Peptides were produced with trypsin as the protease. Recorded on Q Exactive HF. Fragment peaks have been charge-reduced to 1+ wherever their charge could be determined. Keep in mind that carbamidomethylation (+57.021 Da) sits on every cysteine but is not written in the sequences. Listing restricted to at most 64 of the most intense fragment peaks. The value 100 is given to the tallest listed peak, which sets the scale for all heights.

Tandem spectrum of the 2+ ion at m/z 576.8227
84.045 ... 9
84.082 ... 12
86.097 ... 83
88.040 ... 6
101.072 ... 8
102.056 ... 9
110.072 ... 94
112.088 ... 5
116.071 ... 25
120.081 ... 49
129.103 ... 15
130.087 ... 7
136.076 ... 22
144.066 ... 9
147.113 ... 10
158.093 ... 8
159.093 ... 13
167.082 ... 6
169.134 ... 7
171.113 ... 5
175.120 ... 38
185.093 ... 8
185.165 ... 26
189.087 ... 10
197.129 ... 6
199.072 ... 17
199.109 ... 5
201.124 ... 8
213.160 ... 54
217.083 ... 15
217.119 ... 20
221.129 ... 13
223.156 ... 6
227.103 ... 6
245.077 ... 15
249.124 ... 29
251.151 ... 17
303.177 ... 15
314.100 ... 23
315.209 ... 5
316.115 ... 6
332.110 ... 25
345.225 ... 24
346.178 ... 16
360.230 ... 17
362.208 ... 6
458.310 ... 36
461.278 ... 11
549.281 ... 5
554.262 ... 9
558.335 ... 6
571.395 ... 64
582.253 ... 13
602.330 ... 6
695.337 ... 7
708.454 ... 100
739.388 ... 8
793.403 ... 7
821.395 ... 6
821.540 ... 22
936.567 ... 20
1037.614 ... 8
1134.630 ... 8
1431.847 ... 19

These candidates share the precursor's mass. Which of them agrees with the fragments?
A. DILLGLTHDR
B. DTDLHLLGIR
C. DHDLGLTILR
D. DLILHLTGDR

B (DTDLHLLGIR).

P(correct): 99%
Fragment assignments: 86.097 = imm. L/I; 88.040 = a(1); 110.072 = imm. H; 112.088 = imm. R-NH3; 158.093 = y(1)-NH3; 171.113 = int LG; 175.120 = y(1); 189.087 = a(2); 199.072 = b(2)-H2O; 217.083 = b(2); 223.156 = int LH-CO; 251.151 = int LH; 314.100 = b(3)-H2O; 332.110 = b(3); 345.225 = y(3); 458.310 = y(4); 554.262 = a(5); 571.395 = y(5); 582.253 = b(5); 695.337 = b(6); 708.454 = y(6); 821.540 = y(7); 936.567 = y(8); 1037.614 = y(9)